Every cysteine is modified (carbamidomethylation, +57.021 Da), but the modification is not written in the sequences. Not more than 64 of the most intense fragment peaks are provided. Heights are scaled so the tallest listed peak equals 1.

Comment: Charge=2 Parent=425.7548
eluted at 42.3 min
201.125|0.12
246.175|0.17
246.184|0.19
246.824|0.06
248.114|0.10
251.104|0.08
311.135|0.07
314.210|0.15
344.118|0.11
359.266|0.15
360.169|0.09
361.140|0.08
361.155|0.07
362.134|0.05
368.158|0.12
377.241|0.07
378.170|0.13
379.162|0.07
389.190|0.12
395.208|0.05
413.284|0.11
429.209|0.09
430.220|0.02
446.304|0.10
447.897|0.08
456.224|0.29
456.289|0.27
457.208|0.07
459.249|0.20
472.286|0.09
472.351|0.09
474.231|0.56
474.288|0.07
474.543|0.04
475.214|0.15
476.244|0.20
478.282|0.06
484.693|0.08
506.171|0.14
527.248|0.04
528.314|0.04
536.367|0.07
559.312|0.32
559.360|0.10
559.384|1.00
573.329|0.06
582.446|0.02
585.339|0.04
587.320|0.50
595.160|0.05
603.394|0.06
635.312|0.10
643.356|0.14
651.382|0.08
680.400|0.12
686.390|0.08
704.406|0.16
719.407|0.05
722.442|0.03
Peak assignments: y2 (246.184), internal SLL (314.210), y3 (359.266), b3-H2O (361.155), b3-NH3 (362.134), b3 (379.162), y4 (472.351), b4-H2O (474.231), b4-NH3 (475.214), y5 (559.384), b5-H2O (587.320), b6-H2O (686.390), b6 (704.406), y6 (722.442)
Ranking:
- QYSLLVK	99%
Modified residues: none | Molecular formula: C40H67N9O11 | Error: -1.1 ppm | Intensity explained: 41% | Taxon: Flavobacterium johnsoniae

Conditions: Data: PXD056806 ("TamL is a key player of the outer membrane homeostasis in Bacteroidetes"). The sample was obtained from Flavobacterium johnsoniae. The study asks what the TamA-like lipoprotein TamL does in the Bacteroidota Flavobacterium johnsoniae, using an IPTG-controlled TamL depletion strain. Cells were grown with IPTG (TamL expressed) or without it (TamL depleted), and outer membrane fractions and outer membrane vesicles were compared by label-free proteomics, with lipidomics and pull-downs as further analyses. Recorded for this sample: medium: CYE medium. Digested with trypsin. These spectra were measured on timsTOF Pro.